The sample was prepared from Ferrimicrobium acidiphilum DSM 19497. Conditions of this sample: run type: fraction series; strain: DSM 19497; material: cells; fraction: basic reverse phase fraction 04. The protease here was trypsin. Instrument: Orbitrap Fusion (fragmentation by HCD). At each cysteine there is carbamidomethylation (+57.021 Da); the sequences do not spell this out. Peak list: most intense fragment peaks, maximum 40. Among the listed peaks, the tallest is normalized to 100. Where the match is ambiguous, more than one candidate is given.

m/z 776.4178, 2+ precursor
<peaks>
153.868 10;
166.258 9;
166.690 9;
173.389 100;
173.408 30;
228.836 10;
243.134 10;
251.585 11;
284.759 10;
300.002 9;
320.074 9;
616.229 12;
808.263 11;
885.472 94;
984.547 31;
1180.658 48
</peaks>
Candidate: IEEPVVPEELERL
Estimated probability: 90%
Chemical formula: C69H114N16O24; Calculated mass: 1550.8192 Da; Mass error: +1.2 ppm; Share of listed intensity explained: 44%; Cleavages seen: 4 of 12; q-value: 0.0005; Protein match: Small ribosomal subunit protein uS3 (rpsC, A0A0D8FWT4)
Peak labels: 885.47 y7; 984.55 y8; 1180.66 y10; 243.13 b2